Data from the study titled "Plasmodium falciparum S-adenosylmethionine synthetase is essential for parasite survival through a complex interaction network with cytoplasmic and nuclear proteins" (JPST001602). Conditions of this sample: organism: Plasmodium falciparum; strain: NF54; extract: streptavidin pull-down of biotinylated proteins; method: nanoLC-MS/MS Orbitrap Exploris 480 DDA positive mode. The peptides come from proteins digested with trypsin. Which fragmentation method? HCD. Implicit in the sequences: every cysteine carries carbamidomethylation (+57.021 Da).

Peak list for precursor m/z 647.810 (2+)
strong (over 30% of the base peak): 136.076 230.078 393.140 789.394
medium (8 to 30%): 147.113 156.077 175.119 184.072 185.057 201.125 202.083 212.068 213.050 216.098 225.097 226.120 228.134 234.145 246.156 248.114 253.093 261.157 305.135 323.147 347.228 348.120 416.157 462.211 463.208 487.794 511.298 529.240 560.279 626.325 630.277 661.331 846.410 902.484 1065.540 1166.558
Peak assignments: y1 +K = 147.113, y2 +N = 261.157, y4 +HI = 511.298, y5 +D = 626.325, y6 +Y = 789.394, y7 +L = 902.484, y8 +Y = 1065.540, b2 +ND = 230.078, b3 +Y = 393.140, b2-18 = 212.068, b2-17 = 213.050, a2 = 202.083, internal DH-28 = 225.097, internal IN = 228.134, internal DH = 253.093, internal YDH = 416.157, internal LYDH = 529.240, imm(Y) = 136.076
Call: NDYLYDHINK
Probability: 99%
Alternatives: none close
Mods: none; Calculated mass: 1293.5990 Da; Backbone bonds with an ion: 7 of 9; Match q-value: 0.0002; Measured neutral mass: 1293.605 Da; Order taken from the database: N1-D2, H7-I8